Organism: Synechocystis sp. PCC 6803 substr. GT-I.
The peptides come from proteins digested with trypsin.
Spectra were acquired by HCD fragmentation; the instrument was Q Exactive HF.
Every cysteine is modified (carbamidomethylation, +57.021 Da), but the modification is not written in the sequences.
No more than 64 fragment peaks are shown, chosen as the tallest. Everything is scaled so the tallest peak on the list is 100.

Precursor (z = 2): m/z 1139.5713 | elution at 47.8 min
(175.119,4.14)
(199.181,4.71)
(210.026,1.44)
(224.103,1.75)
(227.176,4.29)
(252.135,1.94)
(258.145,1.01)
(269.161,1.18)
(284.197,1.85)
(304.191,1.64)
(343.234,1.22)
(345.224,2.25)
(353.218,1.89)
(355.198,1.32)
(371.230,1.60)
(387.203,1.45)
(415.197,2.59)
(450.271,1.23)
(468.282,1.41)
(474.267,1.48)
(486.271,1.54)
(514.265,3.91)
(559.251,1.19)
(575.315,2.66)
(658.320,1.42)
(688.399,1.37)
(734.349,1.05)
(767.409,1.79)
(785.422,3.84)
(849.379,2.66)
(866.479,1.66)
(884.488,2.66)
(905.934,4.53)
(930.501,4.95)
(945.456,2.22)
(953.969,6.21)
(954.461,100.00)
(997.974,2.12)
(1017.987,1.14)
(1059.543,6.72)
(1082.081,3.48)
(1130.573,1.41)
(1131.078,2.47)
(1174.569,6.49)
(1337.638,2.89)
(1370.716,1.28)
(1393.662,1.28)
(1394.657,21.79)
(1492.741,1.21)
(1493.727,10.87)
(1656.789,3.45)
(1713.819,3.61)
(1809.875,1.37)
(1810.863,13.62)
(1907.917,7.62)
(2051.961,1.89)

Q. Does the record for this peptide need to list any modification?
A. Yes, the peptide bears deamidation on N12.

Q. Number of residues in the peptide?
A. The peptide has 22 residues.

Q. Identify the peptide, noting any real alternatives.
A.
1) LIGSPPGYVGYN(deam)EGGQLTEAVR [0.99]

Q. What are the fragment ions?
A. {"175.119": "y1", "199.181": "a2", "227.176": "b2", "252.135": "internal PPG", "258.145": "internal IGS", "284.197": "b3", "343.234": "a4", "345.224": "y3", "353.218": "b4-H2O", "355.198": "internal IGSP", "371.230": "b4", "415.197": "internal PPGY", "450.271": "b5-H2O", "468.282": "b5", "474.267": "y4", "514.265": "internal PPGYV", "575.315": "y5", "688.399": "y6", "767.409": "b8-H2O", "785.422": "b8", "866.479": "b9-H2O", "884.488": "b9", "905.934": "y17 2+", "930.501": "y9", "945.456": "y18-H2O 2+", "954.461": "y18 2+", "997.974": "y19 2+", "1059.543": "y10", "1130.573": "parent-H2O 2+", "1131.078": "parent-H2O 2+ M+1", "1174.569": "y11", "1337.638": "y12", "1394.657": "y13", "1493.727": "y14", "1656.789": "y15", "1713.819": "y16", "1810.863": "y17", "1907.917": "y18", "2051.961": "y20"}

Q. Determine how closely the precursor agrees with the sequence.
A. Error in ppm: +0.1 (calculated m/z 1139.5711).

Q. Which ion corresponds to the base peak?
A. The peak at m/z 954.461 belongs to y18 2+, i.e. the last 18 residues (PPGYVGYNEGGQLTEAVR), charge 2+.

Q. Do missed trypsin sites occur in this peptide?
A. No.

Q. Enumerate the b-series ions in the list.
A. b2, b3, b4, b5, b8 and b9.